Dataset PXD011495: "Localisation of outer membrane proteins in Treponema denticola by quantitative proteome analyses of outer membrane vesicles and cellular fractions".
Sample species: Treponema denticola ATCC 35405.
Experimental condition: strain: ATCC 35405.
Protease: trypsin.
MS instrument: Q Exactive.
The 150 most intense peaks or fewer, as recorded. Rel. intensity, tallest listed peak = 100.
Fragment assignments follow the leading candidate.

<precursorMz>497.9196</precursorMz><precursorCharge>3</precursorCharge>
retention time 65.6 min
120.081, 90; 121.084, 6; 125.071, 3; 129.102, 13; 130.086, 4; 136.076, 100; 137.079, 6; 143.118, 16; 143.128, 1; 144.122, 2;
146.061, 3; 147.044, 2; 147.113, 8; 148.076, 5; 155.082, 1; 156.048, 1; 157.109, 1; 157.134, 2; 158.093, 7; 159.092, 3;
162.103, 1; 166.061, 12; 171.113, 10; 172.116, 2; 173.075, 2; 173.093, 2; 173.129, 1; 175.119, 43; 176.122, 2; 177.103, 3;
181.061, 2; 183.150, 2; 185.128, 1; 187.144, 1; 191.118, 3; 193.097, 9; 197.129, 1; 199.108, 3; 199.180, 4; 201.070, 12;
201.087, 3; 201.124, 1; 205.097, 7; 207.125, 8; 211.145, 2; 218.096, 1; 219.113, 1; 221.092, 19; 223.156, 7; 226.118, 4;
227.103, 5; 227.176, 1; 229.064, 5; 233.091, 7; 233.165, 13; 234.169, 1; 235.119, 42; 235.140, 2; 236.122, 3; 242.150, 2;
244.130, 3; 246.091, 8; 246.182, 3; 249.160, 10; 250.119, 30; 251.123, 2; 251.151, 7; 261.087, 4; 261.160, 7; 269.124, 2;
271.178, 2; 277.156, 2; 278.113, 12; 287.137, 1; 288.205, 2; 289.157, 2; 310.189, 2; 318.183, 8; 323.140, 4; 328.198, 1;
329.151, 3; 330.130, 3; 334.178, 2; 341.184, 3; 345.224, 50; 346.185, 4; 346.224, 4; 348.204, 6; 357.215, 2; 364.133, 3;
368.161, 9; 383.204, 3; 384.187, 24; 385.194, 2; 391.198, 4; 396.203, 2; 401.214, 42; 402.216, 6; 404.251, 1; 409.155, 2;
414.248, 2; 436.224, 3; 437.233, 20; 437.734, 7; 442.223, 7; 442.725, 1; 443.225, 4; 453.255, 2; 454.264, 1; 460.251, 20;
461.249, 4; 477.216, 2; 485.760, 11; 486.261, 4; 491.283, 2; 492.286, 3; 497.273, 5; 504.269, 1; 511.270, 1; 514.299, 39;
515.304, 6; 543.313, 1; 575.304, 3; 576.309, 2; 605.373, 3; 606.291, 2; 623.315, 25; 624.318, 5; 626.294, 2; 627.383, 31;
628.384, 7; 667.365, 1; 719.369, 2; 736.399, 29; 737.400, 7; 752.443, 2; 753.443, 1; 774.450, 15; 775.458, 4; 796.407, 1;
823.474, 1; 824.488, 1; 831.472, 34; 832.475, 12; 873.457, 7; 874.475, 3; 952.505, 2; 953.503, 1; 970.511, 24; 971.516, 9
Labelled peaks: 136.076 imm. Y, 137.079 imm. Y M+1, 157.109 y1-H2O+, 158.093 y1-NH3+, 175.119 y1+, 176.122 y1+ M+1, 218.096 a2+, 229.064 b2-NH3+, 246.091 b2+, 271.178 y2-NH3+, 288.205 y2+, 328.198 y3-NH3+, 345.224 y3+, 348.204 internal IPH, 391.198 internal NYI, 409.155 b3+, 437.233 y7++, 437.734 y7++ M+1, 460.251 y4+, 485.760 y8++, 486.261 y8++ M+1, 511.270 internal YIPH, 606.291 y5-NH3+, 623.315 y5+, 624.318 y5+ M+1, 626.294 internal PHLYN(deam), 719.369 y6-NH3+, 736.399 y6+, 737.400 y6+ M+1, 873.457 y7+, 970.511 y8+, 971.516 y8+ M+1
Candidate sequences:
1) MNYIPHLYN(deam)GLR (confident)
Modified residues: deamidation on N9
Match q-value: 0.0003
Source protein: Carboxylesterase family protein (TDE_0521, Q73QC2)
Measured neutral mass: 1490.737 Da